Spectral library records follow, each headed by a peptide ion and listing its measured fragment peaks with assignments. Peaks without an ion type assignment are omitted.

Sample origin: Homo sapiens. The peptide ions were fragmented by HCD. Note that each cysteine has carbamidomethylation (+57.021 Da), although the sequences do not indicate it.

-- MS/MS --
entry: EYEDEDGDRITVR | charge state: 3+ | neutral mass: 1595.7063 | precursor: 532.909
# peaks
136.076 : 378 = imm. Y; 158.093 : 15 = y1-NH3; 173.128 : 473 = TV-CO internal; 175.119 : 153 = y1; 201.123 : 221 = TV internal;
217.082 : 18 = ED-CO internal; 227.066 : 60 = ED-H2O internal; 245.077 : 74 = ED internal; 257.160 : 16 = y2-NH3; 265.118 : 298 = a2;
274.186 : 17 = y2; 275.102 : 156 = b2-H2O; 293.112 : 35 = b2; 322.714 : 185 = y5^2+; 375.234 : 98 = y3;
380.225 : 19 = y6^2+; 404.146 : 16 = b3-H2O; 408.738 : 642 = y7^2+; 457.741 : 16 = y8-NH3^2+; 466.251 : 359 = y8^2+;
488.320 : 38 = y4; 521.767 : 226 = y9-H2O^2+; 530.772 : 504 = y9^2+; 579.283 : 52 = y10-H2O^2+; 579.776 : 22 = y10-NH3^2+;
588.286 : 999 = y10^2+; 643.802 : 532 = y11-H2O^2+; 652.807 : 820 = y11^2+; 734.341 : 109 = y12^2+
Posterior probability: 99%

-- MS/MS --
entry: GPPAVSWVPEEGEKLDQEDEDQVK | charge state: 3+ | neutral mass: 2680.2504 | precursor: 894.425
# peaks
246.123 : 28 = SW-CO internal; 246.181 : 30 = y2; 252.134 : 187 = b3; 266.151 : 26 = PPA internal; 268.165 : 79 = PAV internal;
274.119 : 136 = SW internal; 295.176 : 87 = a4; 323.171 : 269 = b4; 356.146 : 36 = PEE internal; 365.218 : 38 = PPAV internal;
373.189 : 82 = VSW internal; 374.240 : 42 = y3; 394.243 : 115 = a5; 422.239 : 280 = b5; 491.259 : 28 = b6-H2O;
509.272 : 41 = b6; 541.277 : 115 = PAVSW internal; 542.210 : 38 = PEEGE internal; 618.303 : 74 = y5; 640.348 : 105 = PAVSWV internal;
670.309 : 35 = PEEGEK internal; 695.352 : 41 = b7; 766.422 : 27 = a8; 794.419 : 102 = b8; 935.919 : 90 = y16-NH3^2+;
944.425 : 999 = y16^2+; 990.439 : 109 = y8; 993.961 : 214 = y17^2+; 1086.994 : 82 = y18^2+; 1105.461 : 148 = y9;
1130.514 : 356 = y19^2+; 1180.050 : 100 = y20^2+; 1180.561 : 190 = y20^2+ 13C; 1218.556 : 121 = y10; 1346.630 : 42 = y11;
1532.701 : 83 = y13; 1643.725 : 32 = y14-H2O; 1790.792 : 30 = y15; 1887.855 : 500 = y16
Posterior probability: 99%

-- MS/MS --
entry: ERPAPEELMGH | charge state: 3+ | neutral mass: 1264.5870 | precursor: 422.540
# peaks
110.072 : 204 = imm. H; 156.077 : 482 = y1; 169.097 : 16 = PA internal; 195.088 : 96 = y2-H2O; 199.107 : 52 = PE-CO internal;
213.098 : 529 = y2; 227.103 : 100 = PE internal; 229.115 : 18 = y4^2+; 259.094 : 18 = EE internal; 268.141 : 43 = b2-H2O;
269.125 : 108 = b2-NH3; 276.150 : 161 = b5^2+; 286.151 : 130 = b2; 325.196 : 17 = RPA internal; 344.138 : 299 = y3;
356.147 : 40 = PEE internal; 365.192 : 31 = b3-H2O; 383.203 : 39 = b3; 397.678 : 57 = y7-H2O^2+; 406.683 : 65 = y7^2+;
426.247 : 213 = a4; 436.230 : 295 = b4-H2O; 454.241 : 999 = b4; 457.223 : 202 = y4; 568.254 : 97 = y5-H2O;
586.265 : 119 = y5; 652.341 : 95 = a6; 662.326 : 30 = b6-H2O; 680.339 : 237 = b6; 697.298 : 101 = y6-H2O;
715.305 : 71 = y6; 781.382 : 59 = a7; 791.372 : 33 = b7-H2O; 809.380 : 168 = b7
Posterior probability: 90%

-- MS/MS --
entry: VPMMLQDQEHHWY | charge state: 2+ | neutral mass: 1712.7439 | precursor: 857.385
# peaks
110.073 : 582 = imm. H; 159.093 : 107 = imm. W; 169.135 : 360 = a2; 197.130 : 547 = b2; 201.107 : 369 = PM-CO internal;
229.102 : 667 = PM internal; 242.151 : 65 = LQ internal; 244.094 : 61 = QD internal; 247.131 : 57 = HH-CO internal; 267.113 : 68 = EH internal;
275.128 : 152 = HH internal; 296.152 : 82 = HW-CO internal; 310.160 : 106 = b3-H2O; 324.148 : 342 = HW internal; 328.172 : 283 = b3;
360.144 : 732 = PMM internal; 368.165 : 112 = y2; 431.219 : 106 = a4; 459.216 : 263 = b4; 473.228 : 313 = PMML internal;
505.222 : 506 = y3; 572.298 : 83 = b5; 605.282 : 89 = b10^2+; 624.273 : 304 = y4-H2O; 642.284 : 313 = y4;
673.806 : 275 = b11^2+; 693.799 : 128 = y10^2+; 766.849 : 78 = b12^2+; 771.320 : 104 = y5; 799.338 : 106 = y12-NH3^2+;
807.850 : 999 = y12^2+; 899.387 : 137 = y6; 1014.422 : 243 = y7; 1125.454 : 329 = y8-NH3; 1142.477 : 435 = y8;
1209.543 : 150 = b10; 1255.561 : 557 = y9; 1386.601 : 369 = y10; 1517.646 : 281 = y11
Posterior probability: 99%

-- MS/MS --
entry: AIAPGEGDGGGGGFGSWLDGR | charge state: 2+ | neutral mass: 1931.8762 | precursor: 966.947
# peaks
155.082 : 32 = PG internal; 157.134 : 85 = a2; 175.119 : 13 = y1; 185.129 : 156 = b2; 226.118 : 11 = APG internal;
232.141 : 221 = y2; 256.165 : 39 = b3; 284.124 : 69 = PGE internal; 341.146 : 34 = PGEG internal; 347.167 : 83 = y3;
355.162 : 31 = APGE internal; 456.172 : 153 = PGEGD internal; 460.253 : 45 = y4; 513.193 : 12 = PGEGDG internal; 646.331 : 49 = y5;
733.360 : 25 = y6; 762.336 : 12 = y16^2+; 781.828 : 11 = y17-H2O^2+; 790.383 : 90 = y7; 790.843 : 23 = y17^2+;
830.360 : 101 = y18-H2O^2+; 839.366 : 999 = y18^2+; 865.884 : 37 = y19-H2O^2+; 874.885 : 216 = y19^2+; 937.459 : 31 = y8;
958.440 : 14 = parent-NH3^2+; 994.473 : 41 = y9; 1051.493 : 53 = y10; 1108.519 : 64 = y11; 1165.535 : 61 = y12;
1222.562 : 194 = y13; 1337.589 : 30 = y14; 1394.607 : 110 = y15; 1523.645 : 20 = y16; 1580.665 : 39 = y17;
1677.729 : 78 = y18
Posterior probability: 99%